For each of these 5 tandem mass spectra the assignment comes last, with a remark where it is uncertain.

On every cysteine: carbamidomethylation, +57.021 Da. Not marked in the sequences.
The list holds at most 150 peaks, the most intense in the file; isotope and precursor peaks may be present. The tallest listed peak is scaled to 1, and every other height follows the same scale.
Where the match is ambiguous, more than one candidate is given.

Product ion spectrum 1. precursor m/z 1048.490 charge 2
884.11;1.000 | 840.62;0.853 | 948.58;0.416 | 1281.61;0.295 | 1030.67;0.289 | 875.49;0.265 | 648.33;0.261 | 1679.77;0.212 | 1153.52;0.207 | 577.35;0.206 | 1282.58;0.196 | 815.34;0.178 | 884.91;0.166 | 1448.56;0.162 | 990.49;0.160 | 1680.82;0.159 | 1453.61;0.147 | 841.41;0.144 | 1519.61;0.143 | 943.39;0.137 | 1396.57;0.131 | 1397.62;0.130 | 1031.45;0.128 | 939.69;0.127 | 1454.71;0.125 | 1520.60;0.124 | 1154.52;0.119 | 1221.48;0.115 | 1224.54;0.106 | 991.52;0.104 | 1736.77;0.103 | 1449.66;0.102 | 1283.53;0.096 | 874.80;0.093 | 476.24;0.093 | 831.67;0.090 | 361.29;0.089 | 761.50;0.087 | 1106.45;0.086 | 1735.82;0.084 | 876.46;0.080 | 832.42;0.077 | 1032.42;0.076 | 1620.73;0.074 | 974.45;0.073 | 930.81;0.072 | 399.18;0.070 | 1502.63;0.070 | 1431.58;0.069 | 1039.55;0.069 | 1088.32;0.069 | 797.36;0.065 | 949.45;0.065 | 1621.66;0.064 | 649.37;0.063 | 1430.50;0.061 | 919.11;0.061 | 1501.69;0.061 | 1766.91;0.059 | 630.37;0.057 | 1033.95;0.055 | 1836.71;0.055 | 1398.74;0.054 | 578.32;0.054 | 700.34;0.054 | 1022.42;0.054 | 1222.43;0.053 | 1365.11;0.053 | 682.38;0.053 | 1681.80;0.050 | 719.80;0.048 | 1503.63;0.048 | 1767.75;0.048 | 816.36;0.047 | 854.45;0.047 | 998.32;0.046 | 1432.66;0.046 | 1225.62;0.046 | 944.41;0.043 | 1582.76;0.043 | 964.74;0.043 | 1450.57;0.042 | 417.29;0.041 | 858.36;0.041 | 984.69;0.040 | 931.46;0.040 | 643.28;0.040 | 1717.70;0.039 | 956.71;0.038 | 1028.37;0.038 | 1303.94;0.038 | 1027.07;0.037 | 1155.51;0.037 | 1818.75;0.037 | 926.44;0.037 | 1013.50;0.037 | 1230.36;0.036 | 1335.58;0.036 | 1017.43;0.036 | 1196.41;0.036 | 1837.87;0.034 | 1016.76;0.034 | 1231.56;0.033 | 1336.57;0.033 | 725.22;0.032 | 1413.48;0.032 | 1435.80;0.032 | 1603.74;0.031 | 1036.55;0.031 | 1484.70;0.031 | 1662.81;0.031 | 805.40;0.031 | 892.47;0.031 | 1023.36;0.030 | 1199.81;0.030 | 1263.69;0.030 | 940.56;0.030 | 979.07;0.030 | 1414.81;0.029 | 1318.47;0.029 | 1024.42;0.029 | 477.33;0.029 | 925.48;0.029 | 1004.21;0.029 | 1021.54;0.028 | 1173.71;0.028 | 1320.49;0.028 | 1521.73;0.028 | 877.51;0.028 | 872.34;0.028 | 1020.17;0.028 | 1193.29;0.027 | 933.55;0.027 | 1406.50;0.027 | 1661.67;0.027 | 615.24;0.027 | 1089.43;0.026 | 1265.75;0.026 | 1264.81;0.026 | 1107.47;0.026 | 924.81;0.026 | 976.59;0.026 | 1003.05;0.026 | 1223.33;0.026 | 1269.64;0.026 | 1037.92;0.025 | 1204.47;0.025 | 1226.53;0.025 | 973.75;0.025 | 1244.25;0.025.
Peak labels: none made
Shortlist: not identified

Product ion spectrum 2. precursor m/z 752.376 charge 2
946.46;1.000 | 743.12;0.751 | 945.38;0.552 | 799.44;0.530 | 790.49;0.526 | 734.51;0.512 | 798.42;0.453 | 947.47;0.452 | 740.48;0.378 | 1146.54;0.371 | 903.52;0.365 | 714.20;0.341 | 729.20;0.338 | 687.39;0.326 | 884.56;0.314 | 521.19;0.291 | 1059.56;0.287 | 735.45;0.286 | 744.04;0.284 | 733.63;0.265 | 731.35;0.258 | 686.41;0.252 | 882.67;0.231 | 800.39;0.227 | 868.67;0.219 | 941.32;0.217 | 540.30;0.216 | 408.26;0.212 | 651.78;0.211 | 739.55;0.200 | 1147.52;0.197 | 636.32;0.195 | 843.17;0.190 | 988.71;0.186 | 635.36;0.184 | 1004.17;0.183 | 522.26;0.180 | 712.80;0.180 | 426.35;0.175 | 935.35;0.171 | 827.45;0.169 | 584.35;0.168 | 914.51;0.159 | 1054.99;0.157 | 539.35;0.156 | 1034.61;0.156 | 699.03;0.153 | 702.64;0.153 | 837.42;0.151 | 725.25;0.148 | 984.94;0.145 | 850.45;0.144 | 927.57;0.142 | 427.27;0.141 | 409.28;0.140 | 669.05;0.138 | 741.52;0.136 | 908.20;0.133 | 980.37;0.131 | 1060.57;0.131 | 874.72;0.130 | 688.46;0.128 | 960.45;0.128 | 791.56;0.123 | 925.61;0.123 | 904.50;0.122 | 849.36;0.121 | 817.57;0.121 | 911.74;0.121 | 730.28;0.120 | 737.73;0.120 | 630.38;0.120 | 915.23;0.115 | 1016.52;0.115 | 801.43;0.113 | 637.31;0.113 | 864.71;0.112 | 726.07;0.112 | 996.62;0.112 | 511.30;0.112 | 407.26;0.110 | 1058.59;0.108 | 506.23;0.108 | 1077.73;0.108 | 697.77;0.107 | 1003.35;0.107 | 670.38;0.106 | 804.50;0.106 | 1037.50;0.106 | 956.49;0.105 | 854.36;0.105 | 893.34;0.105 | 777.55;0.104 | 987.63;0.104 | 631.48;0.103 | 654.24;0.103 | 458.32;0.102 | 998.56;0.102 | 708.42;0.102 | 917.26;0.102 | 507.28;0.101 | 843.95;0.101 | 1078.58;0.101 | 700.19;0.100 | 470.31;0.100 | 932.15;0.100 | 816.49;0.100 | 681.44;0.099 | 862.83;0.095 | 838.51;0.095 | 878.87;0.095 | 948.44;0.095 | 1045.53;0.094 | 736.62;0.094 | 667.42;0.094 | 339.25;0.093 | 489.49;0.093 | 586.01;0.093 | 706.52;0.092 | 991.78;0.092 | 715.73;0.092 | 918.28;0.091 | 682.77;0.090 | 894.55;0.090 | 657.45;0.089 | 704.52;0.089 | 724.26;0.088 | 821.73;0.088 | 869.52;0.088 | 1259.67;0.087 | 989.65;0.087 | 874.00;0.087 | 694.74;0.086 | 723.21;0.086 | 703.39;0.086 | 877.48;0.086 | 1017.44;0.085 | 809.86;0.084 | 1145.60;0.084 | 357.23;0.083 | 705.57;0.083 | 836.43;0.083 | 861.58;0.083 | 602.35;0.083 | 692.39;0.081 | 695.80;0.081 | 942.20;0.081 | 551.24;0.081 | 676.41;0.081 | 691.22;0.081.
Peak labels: none made
Shortlist: unknown

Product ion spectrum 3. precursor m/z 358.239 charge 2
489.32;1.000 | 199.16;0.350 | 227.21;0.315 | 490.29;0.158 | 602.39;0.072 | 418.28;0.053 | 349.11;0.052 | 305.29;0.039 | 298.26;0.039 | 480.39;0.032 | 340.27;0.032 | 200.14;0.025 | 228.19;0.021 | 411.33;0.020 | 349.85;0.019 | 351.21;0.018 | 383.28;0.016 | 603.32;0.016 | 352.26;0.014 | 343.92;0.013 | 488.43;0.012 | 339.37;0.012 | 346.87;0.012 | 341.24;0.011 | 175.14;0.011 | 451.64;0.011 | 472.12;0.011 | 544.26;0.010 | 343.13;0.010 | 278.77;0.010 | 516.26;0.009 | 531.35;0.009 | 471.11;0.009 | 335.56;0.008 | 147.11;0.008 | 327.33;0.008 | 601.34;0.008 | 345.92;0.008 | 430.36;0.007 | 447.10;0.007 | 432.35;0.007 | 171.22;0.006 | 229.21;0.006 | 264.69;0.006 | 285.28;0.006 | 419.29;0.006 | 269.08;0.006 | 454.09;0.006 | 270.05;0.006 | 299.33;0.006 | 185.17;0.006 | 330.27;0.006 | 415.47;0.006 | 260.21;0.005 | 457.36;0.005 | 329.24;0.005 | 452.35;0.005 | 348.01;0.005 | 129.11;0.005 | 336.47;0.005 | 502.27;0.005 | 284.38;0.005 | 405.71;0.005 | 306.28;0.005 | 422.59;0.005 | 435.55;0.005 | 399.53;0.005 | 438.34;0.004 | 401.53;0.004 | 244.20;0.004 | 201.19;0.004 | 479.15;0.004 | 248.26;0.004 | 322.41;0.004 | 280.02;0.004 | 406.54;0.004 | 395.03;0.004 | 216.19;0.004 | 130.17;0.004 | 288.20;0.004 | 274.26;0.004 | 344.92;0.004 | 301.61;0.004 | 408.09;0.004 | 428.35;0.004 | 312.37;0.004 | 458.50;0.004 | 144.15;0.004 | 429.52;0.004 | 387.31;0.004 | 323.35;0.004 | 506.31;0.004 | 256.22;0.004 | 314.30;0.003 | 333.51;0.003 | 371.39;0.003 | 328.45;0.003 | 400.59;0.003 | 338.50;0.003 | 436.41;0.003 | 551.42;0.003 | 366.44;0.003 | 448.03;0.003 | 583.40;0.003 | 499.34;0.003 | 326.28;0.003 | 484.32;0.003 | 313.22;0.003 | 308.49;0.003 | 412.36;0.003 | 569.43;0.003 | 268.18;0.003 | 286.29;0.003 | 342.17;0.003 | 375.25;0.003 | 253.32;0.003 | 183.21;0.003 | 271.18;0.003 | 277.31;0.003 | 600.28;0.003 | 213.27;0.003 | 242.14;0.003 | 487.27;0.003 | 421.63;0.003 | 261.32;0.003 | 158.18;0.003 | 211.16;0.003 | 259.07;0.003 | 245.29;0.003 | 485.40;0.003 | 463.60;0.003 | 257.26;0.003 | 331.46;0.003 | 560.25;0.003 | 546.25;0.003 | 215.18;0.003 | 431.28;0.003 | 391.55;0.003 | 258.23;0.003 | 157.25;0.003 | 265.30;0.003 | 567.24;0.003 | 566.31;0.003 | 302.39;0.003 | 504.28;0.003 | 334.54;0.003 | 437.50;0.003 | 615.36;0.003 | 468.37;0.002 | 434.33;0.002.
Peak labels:
305.29: y3 +GTK
418.28: y4 +I
489.32: y5 +A
602.39: y6 +L
227.21: b2 +LL
298.26: b3 +A
411.33: b4 +I
199.16: a2
412.36: b4 isotope
419.29: y4 isotope
490.29: y5 isotope
603.32: y6 isotope
Shortlist:
1. LLAIGTK [fair, 75%]
2. other [speculative, 25%]

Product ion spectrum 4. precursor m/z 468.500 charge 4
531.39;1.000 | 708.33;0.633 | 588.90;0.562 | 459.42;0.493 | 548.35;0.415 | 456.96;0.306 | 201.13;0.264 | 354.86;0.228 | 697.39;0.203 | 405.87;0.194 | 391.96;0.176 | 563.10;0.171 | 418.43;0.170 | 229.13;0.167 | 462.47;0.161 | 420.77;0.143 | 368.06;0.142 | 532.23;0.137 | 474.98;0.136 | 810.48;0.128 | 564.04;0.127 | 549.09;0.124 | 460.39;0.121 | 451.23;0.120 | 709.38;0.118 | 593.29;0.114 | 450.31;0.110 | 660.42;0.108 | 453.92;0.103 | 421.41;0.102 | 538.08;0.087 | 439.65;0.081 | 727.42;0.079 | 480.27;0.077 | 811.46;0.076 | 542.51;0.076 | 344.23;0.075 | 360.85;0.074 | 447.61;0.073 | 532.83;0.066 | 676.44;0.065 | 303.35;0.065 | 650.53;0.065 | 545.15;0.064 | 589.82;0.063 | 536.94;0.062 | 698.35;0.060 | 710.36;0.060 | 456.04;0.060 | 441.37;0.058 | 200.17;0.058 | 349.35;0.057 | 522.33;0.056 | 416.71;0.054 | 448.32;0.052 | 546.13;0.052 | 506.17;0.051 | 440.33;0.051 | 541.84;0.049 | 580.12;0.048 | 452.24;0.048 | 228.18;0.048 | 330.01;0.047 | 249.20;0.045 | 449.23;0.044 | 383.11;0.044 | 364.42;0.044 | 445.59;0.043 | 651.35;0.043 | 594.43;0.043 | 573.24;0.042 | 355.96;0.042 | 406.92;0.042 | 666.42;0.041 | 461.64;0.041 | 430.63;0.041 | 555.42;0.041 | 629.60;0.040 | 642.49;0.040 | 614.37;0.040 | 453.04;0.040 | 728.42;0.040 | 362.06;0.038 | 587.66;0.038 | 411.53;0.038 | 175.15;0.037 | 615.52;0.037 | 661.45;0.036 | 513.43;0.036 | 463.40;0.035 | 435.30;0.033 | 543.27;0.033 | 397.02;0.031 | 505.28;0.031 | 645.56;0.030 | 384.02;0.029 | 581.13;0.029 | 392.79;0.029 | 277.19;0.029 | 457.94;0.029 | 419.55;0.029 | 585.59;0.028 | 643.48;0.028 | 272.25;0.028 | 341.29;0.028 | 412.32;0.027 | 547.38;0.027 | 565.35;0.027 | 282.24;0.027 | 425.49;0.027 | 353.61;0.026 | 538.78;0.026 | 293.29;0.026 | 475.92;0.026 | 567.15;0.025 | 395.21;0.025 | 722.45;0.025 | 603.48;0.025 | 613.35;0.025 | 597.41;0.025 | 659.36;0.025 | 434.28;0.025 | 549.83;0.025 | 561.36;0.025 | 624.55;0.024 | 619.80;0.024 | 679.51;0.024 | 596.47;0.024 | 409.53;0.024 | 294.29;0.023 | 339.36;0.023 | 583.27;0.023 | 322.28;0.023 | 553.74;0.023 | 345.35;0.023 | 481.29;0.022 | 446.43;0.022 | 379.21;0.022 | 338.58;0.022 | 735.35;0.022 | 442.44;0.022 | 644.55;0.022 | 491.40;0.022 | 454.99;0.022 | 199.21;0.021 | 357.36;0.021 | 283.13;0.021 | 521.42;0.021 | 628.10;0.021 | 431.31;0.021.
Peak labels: none made
Shortlist: unidentified

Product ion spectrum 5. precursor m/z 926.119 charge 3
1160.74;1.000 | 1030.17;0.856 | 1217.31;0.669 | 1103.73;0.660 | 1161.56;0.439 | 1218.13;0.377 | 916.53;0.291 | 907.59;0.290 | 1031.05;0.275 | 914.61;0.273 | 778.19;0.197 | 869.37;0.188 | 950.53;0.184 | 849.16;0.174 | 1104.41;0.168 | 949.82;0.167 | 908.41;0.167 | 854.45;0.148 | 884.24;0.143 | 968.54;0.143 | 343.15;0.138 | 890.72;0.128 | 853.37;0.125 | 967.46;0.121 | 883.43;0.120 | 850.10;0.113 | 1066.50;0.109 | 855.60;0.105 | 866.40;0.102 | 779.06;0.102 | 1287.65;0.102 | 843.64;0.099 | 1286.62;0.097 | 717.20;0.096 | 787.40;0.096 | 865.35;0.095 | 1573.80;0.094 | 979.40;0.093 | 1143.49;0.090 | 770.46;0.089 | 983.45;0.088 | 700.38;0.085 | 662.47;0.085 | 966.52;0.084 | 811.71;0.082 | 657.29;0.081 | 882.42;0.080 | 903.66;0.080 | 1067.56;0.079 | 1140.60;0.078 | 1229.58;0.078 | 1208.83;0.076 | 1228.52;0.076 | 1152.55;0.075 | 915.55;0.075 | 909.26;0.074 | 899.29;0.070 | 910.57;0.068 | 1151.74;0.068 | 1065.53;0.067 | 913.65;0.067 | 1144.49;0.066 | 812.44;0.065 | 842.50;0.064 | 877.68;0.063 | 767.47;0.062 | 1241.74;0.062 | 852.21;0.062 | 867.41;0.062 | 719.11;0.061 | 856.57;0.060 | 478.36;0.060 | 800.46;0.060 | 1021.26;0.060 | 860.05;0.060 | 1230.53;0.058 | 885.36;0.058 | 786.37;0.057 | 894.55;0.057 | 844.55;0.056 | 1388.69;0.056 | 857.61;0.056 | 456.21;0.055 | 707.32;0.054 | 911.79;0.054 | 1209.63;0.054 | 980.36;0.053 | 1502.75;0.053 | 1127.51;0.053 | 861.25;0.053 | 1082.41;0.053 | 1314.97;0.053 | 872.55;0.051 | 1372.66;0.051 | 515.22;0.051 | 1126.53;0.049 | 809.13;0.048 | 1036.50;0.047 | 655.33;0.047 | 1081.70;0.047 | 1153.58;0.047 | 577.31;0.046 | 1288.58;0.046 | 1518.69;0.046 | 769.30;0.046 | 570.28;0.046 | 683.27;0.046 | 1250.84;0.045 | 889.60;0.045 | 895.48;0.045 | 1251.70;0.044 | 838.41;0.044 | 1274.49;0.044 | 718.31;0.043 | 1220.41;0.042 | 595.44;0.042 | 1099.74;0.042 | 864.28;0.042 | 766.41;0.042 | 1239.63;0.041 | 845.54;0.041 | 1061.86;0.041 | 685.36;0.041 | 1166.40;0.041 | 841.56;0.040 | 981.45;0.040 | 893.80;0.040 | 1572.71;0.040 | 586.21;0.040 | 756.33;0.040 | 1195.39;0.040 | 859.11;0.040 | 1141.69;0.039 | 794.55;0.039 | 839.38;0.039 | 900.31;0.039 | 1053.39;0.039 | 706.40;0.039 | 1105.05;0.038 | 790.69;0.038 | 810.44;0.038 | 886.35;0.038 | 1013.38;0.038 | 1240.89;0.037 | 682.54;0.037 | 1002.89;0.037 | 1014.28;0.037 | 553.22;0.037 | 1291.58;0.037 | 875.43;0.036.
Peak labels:
843.64: y7
1143.49: y20^2
853.37: b15^2
967.46: b17^2 +DL
343.15: y3-NH3
844.55: y7 isotope
Shortlist:
1. MEETDVKDEEDDLGVDLKLIENVK [fair, 80%]
2. other [speculative, 20%]

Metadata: Taxon: Magallana gigas. Digested with trypsin. Low-resolution MS/MS; allow 0.5 m/z on fragment masses.